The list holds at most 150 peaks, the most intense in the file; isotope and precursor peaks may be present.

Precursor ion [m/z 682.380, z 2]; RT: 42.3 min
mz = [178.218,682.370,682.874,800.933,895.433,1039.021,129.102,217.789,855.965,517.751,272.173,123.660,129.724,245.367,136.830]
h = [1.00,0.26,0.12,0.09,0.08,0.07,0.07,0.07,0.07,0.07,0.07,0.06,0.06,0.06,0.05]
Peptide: KLNLAQK(gg)C(cam)FK (low, 40%); or K(gg)LNLAQKC(cam)FK (very low, 15%); or something else (low, 45%)
Neutral mass: 1362.745 Da
Assignments for the first candidate:
| m/z | ion |
|---|---|
| 895.433 | y6+ |
| 129.102 | y1-H2O+ |

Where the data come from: Species of origin: Homo sapiens. The sample: strain: HEK293T; material: cells; genotype: mysterin RING finger mutant (H4014N) overexpression; extract: K-ε-GG ubiquitin remnant peptide enrichment. enzyme=trypsin. Recorded with HCD fragmentation (instrument: Orbitrap Fusion Lumos).